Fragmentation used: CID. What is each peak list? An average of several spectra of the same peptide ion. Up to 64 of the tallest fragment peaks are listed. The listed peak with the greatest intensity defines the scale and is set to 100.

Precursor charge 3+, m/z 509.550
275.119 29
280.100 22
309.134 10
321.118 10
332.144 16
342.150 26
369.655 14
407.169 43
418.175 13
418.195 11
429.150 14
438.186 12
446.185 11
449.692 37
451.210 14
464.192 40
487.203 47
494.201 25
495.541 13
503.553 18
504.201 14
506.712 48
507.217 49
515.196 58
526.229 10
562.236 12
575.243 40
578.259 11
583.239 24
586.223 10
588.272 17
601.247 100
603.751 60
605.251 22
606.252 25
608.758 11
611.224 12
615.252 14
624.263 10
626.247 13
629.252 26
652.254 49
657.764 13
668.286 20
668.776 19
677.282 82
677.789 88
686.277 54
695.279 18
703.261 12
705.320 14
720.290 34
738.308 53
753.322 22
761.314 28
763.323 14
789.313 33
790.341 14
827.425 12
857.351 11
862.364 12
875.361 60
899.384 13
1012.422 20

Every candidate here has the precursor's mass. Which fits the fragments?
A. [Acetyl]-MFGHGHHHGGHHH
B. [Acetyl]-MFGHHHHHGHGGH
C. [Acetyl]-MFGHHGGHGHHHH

The answer is B. The number of matched b and y ions is 9 for A, 19 for B and 13 for C.

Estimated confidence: 0.99
Peak assignments: 601.247 (y6); 677.789 (y12^2 13C); 677.282 (y12^2); 603.751 (y11^2); 875.361 (y8); 515.196 (b4); 686.277 (b12^2); 738.308 (y7); 652.254 (b5); 507.217 (y9^2 13C); 506.712 (y9^2); 487.203 (a4); 407.169 (y4); 575.243 (y10^2); 464.192 (y5); 789.313 (b6); 275.119 (int(HH)); 761.314 (a6); 629.252 (b10^2); 342.150 (int(FGH)); 1012.422 (y9); 332.144 (int(GHH)); 369.655 (y7^2); 657.764 (b11^2); 438.186 (y8^2); 624.263 (a5); 321.118 (b2)